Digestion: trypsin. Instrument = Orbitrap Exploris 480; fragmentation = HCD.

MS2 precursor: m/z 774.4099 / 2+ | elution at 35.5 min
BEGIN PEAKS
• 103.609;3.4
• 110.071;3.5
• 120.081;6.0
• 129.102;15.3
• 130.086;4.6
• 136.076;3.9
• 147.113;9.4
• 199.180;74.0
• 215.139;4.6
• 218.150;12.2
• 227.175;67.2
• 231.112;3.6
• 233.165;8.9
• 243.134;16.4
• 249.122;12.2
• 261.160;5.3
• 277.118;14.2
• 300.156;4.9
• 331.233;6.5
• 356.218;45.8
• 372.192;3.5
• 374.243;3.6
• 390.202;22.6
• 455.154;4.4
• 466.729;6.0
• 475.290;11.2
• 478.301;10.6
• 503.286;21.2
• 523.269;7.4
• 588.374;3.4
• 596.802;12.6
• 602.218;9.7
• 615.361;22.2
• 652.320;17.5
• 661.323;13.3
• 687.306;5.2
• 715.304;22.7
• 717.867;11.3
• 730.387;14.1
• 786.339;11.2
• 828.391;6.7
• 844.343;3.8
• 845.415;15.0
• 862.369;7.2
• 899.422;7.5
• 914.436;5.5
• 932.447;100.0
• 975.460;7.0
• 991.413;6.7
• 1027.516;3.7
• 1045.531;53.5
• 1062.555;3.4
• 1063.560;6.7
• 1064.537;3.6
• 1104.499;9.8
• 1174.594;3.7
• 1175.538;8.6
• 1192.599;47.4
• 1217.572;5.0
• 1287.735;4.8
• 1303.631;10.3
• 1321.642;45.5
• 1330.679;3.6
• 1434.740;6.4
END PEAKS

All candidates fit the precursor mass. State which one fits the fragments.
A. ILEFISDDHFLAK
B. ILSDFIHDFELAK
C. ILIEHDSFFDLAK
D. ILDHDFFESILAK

A. b and y ions matched: 21 for A, 10 for B, 10 for C and 11 for D.

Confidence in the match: near certain
What each peak is:
ion	m/z
y8	932.447
a2	199.180
b2	227.175
y9	1045.531
y10	1192.599
b3	356.218
y11	1321.642
int. LEF	390.202
y5	615.361
b4	503.286
y11-18^2	652.320
int. LE	243.134
y1-18	129.102
y7	845.415
int. EF	277.118
y6	730.387
y11^2	661.323
y10^2	596.802
y2	218.150
int. EF-28	249.122
y12^2	717.867
a4	475.290
y4	478.301
y11-18	1303.631
y1	147.113
int. FI-28	233.165
y9^2	523.269
y7-17	828.391
y3	331.233
imm(F)	120.081
y8^2	466.729
y8-18	914.436
int. FI	261.160
b10	1217.572
int. LE-28	215.139
y1-17	130.086
int. SDDH	455.154
y9-18	1027.516
y10-18	1174.594
b11	1330.679
int. LEF-18	372.192
imm(H)	110.071